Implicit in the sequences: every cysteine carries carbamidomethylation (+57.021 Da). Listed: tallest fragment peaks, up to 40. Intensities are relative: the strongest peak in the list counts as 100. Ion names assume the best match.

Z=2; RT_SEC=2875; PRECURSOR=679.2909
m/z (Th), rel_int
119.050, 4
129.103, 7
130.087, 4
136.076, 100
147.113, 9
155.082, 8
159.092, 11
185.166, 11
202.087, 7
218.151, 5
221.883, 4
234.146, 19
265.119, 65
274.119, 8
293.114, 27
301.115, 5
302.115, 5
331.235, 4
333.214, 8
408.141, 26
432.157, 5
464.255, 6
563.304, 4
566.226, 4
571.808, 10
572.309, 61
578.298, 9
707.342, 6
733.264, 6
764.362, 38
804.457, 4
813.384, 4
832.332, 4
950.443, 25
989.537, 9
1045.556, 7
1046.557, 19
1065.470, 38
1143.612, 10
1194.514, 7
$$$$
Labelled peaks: 129.10 y(1)-18 | 130.09 y(1)-17 | 136.08 immonium Y | 147.11 y(1) | 159.09 immonium W | 234.15 y(2) | 265.12 a(2) | 274.12 internal DW-28 | 293.11 b(2) | 301.12 internal GEN | 302.12 internal DW | 333.21 y(3) | 408.14 b(3) | 432.16 internal GENM | 464.26 y(4) | 578.30 y(5) | 707.34 y(6) | 764.36 y(7) | 950.44 y(8) | 1065.47 y(9) | 1194.51 y(10)
Rank 1: YEDWGENMVSK
Certainty: high, 99%
Calculated monoisotopic mass: 1356.5656 Da
Precursor mass error: +1.2 ppm
Matched intensity: 70%
Protein match: Acylamino-acid-releasing enzyme (APEH, P13798)
Protein's organism: Homo sapiens
Precursor neutral mass: 1356.567 Da
Residues the ladder does not order: none

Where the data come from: Organism(s): Homo sapiens. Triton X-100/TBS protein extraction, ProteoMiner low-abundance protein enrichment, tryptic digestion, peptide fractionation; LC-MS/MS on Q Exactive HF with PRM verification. Conditions of this sample: material: kidney tissue; method: LC-MS/MS, Q Exactive HF. The technique used to fragment the peptides was HCD.